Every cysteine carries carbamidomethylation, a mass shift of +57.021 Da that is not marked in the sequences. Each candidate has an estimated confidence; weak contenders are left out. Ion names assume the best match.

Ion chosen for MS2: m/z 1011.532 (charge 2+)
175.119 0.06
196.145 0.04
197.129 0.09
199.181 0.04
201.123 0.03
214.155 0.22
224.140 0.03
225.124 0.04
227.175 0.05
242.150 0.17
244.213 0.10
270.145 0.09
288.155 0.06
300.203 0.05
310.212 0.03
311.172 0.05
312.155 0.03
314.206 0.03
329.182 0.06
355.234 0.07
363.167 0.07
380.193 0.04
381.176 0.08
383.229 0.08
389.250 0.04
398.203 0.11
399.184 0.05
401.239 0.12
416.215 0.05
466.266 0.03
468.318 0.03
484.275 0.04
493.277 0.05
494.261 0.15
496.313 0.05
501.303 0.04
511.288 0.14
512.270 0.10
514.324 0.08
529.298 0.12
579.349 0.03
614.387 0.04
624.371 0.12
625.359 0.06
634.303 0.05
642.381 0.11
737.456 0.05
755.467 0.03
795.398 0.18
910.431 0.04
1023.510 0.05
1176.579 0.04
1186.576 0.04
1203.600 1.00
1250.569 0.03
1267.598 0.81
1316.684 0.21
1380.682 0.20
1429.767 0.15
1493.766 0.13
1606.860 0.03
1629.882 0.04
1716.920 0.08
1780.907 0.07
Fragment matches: y10-CH4SO+ (1203.600), y10+ (1267.598), a2+ (214.155), y11-CH4SO+ (1316.684), y11+ (1380.682), y6+ (795.398), b2+ (242.150), y12-CH4SO+ (1429.767), b5-H2O+ (511.288), y12+ (1493.766), internal ISSL (401.239), b6-H2O+ (624.371), b5+ (529.298), b4-H2O+ (398.203), b6+ (642.381), b5-NH3+ (512.270), internal ISS-H2O (270.145), y15-CH4SO+ (1716.920), y15+ (1780.907), internal ISS (288.155), y1+ (175.119), b6-NH3+ (625.359), b3+ (329.182), b3-H2O+ (311.172), internal LL (227.175), b7-H2O+ (737.456), b4-NH3+ (399.184), y8+ (1023.510), y10++ (634.303), b4+ (416.215), a5+ (501.303), a6+ (614.387), y7+ (910.431), y14-CH4SO+ (1629.882), b2-NH3+ (225.124), y3+ (389.250), internal LL-CO (199.181), b3-NH3+ (312.155), internal SLL (314.206), b7+ (755.467), b2-H2O+ (224.140), y10-NH3+ (1250.569), internal IS (201.123), y13+ (1606.860)
Leading candidate: QISSLLLPM[Oxidation]LDYNELTR
Probability: 0.99
Other possibilities: none
Mods: oxidation on M9
Backbone bonds with an ion: 11 of 16
Protein: non-specific serine/threonine protein kinase (EHI_035500, C4LXY1)
Protein positions: 342-358
Precursor neutral mass: 2021.049 Da

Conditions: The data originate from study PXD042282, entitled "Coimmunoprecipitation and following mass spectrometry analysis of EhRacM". Species sampled: Entamoeba histolytica HM-1:IMSS. Recorded for this sample: strain: HM-1:IMSS; material: trophozoites; genotype: empty vector (pEhEx-HA mock); treatment: DSP crosslinking; medium: BIS medium; extract: anti-HA co-immunoprecipitation eluate. Enzyme: trypsin. The instrument in this experiment was Orbitrap Fusion Lumos.